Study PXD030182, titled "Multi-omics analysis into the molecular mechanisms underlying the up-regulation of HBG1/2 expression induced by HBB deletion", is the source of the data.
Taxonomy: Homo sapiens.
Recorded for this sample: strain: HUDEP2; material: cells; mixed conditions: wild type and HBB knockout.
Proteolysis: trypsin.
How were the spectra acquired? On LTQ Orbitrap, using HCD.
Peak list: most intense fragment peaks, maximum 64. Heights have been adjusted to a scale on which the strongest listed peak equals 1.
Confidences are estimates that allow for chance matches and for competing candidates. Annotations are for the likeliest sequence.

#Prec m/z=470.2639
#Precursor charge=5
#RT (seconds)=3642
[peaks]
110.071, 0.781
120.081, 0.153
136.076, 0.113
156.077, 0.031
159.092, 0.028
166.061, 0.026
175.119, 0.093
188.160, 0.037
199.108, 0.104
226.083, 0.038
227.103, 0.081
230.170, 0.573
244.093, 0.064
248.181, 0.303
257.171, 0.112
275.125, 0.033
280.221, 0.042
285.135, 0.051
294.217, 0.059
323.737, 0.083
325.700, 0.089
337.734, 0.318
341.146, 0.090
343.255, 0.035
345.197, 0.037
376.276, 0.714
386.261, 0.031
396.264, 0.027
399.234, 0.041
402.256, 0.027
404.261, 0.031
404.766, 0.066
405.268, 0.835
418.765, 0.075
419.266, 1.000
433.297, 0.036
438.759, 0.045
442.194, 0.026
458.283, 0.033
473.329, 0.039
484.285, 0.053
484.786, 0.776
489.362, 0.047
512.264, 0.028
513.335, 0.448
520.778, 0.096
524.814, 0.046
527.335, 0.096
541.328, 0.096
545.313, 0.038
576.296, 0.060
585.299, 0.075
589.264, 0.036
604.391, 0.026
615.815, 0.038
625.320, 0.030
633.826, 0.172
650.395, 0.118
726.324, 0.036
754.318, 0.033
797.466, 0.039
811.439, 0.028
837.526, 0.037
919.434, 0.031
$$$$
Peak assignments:
- 376.276: y1
- 513.335: y2
- 257.171: y2++
- 650.395: y3
- 325.700: y3++
- 797.466: y4
- 399.234: y4++
- 520.778: y6++
- 585.299: y7++
- 633.826: y8++
- 294.217: b1++
- 337.734: b2++
- 837.526: b3
- 419.266: b3++
- 484.786: b4++
- 541.328: b5++
- 512.264: y6-NH3++
- 576.296: y7-H2O++
- 199.108: int(PE-CO)
- 226.083: int(EN-H2O)
- 227.103: int(PE)
- 244.093: int(EN)
- 275.125: int(HH)
- 285.135: int(FH)
- 341.146: int(PEN)
- 754.318: int(PENEFH)
- 110.071: Imm-H
- 120.081: Imm-F
- 136.076: Imm-Y
- 230.170: cleaved tag
Candidates:
  [TMT6plex]-K[TMT6plex]SYMIPENEFHHK[TMT6plex]: near certain
Chemical formula: C99[13C]12H170N23[15N]3O27S
Precursor error: +2.9 ppm
Matched intensity: 72%
Backbone bonds with an ion: 11 of 12
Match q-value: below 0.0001
Protein match: THO complex subunit 2 (THOC2, Q8NI27)
Protein positions: 1177-1189
Measured neutral mass: 2346.283 Da
Residues the ladder does not order: N8-E9